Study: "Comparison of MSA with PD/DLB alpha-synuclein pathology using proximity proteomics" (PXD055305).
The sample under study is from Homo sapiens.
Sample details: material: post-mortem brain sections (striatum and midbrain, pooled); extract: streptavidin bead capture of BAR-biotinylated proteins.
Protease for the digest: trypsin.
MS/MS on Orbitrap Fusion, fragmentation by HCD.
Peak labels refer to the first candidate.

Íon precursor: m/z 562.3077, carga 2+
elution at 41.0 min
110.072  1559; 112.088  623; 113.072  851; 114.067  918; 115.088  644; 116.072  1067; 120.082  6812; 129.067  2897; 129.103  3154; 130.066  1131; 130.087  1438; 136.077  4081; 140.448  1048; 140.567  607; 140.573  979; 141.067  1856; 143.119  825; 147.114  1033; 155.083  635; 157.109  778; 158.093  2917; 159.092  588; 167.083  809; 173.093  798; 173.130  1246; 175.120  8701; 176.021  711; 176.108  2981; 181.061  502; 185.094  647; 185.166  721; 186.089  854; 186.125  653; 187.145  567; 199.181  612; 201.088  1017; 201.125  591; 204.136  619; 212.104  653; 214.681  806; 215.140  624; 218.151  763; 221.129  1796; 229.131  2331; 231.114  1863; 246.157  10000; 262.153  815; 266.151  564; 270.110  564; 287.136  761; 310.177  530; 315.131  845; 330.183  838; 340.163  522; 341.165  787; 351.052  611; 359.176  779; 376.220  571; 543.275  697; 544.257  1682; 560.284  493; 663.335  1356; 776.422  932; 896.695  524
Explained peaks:
- y1 +K, 147.114
- y2 +A, 218.151
- y4 +SA, 376.220
- y6 +TE(+57.02), 663.335
- y7 +L, 776.422
- y1-18, 129.103
- y1-17, 130.087
- y2-17, 201.125
- b2-18, 231.114
- b3-18, 330.183
- a2, 221.129
- immonium F, 120.082
Possible identities:
1. FTVLTE(+57.02)SAAK | 75%
2. other | 25%
Precursor neutral mass: 1122.601 Da